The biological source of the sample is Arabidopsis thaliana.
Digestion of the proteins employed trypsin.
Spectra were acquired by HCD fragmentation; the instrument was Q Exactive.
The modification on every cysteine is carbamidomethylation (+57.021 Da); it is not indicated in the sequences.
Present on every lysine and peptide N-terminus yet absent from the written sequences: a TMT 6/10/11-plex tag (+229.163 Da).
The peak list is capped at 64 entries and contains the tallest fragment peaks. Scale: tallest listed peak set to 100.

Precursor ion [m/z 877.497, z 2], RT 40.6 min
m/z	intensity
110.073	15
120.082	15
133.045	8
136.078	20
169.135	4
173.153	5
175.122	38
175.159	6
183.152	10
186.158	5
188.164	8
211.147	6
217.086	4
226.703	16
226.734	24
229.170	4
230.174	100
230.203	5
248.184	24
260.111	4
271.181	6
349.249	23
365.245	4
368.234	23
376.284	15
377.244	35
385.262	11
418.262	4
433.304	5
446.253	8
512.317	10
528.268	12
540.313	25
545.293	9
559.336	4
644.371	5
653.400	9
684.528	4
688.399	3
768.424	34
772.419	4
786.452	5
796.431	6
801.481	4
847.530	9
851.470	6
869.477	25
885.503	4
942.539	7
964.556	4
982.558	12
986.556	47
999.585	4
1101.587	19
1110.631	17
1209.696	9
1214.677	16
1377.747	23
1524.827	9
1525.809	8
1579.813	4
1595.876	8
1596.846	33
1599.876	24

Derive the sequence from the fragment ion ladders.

Charge 2+ and m/z 877.497 put the neutral mass of the precursor at 1752.979 Da.

Start at 19.018 (water plus a proton) and follow the y series from the C-terminus:
y1 175.122: +156.104 = R
y3 385.262: +210.140 = possibly L/I + P (order not shown)
y4 545.293: +160.031 = C(+57.02)
y5 644.371: +99.078 = V
y6 772.419: +128.048 = Q
y7 885.503: +113.084 = L/I
y8 986.556: +101.053 = T
y9 1101.587: +115.031 = D
y10 1214.677: +113.090 = L/I
y11 1377.747: +163.070 = Y
Beyond the last y ion, up to the whole peptide (MH+): 376.24 = F with the terminal +229.16

b ladder, read from the N-terminal end, beginning with a proton (1.007):
b1 377.244: +376.237 = F with the terminal +229.16
b2 540.313: +163.069 = Y
b3 653.400: +113.087 = L/I
b4 768.424: +115.024 = D
b5 869.477: +101.053 = T
b6 982.558: +113.081 = L/I
b7 1110.631: +128.073 = Q
b8 1209.696: +99.065 = V

Reading, N- to C-terminus: FYLDTLQVC[210.140]R (unresolved stretches are given as masses). Read L as L or I.

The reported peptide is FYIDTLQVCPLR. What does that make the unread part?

- PL: calculated 210.137, observed 210.140
Its calculated mass is 1752.944 Da, and the precursor gives 1752.979.

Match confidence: near certain
Fragment ions: immonium F (120.082) | immonium C(cam) (133.045) | immonium Y (136.078) | y1 (175.122) | int(PL-CO) (183.152) | int(PL) (211.147) | int(DT) (217.086) | cleaved tag (230.174) | int(VC) (260.111) | y2-NH3 (271.181) | a1 (349.249) | y3-NH3 (368.234) | b1 (377.244) | y3 (385.262) | a2 (512.317) | y4-NH3 (528.268) | b2 (540.313) | y4 (545.293) | y5 (644.371) | b3 (653.400) | b4 (768.424) | y6 (772.419) | b5-H2O (851.470) | b5 (869.477) | y7 (885.503) | b6-H2O (964.556) | b6 (982.558) | y8 (986.556) | y9 (1101.587) | b7 (1110.631) | b8 (1209.696) | y10 (1214.677) | y11 (1377.747)